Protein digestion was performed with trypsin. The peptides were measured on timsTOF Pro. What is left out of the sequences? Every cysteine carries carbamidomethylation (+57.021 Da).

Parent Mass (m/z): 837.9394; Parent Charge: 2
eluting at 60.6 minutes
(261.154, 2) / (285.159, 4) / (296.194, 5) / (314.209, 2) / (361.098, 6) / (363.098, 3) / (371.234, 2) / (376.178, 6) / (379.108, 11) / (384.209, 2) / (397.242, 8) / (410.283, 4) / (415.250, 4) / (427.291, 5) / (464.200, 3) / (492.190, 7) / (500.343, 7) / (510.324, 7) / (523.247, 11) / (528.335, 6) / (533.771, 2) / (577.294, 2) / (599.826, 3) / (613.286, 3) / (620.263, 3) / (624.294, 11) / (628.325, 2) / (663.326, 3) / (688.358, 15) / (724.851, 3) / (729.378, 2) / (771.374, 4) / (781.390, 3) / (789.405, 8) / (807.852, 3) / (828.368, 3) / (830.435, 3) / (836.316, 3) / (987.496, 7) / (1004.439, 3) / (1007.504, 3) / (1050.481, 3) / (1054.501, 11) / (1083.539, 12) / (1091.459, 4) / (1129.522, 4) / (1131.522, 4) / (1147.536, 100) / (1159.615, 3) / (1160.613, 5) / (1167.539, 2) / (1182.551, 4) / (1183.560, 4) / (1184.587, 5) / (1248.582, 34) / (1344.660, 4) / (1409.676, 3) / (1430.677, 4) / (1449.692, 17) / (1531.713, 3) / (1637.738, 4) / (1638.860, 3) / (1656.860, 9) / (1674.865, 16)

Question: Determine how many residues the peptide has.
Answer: It contains 15 residues.

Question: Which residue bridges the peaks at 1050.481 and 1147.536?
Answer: The separation is 97.055, consistent with proline (P) at residue mass 97.053.

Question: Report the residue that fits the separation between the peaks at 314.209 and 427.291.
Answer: Observed difference: 113.082. Matching residue: leucine or isoleucine (L/I). Residue mass: 113.084.

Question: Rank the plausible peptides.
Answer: ILSLTPNM(ox)TPLSESR (prob. 99%)

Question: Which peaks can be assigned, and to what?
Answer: {"b3-H2O+": 296.194, "b3+": 314.209, "int(LSLT)": 415.250, "b4+": 427.291, "a5+": 500.343, "b5-H2O+": 510.324, "b5+": 528.335, "y6+": 688.358, "y13++": 724.851, "y14++": 781.390, "y7+": 789.405, "y9+": 1050.481, "y10-CH4SO+": 1083.539, "y10-H2O+": 1129.522, "y10+": 1147.536, "y11-CH4SO+": 1184.587, "y11+": 1248.582, "y13-H2O+": 1430.677, "precursor+": 1674.865}

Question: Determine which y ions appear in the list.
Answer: y6, y7, y9, y10, y11, y13 and y14.

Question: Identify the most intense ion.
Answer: At m/z 1147.536: y10+, corresponding to the last 10 residues (PNMTPLSESR), charge 1+.

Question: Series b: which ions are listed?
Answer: b3, b4 and b5.

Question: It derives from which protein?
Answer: Complement C3-like isoform X1 (LOC113049778, A0A6P6KAT0, Carassius auratus), residues 150 to 164.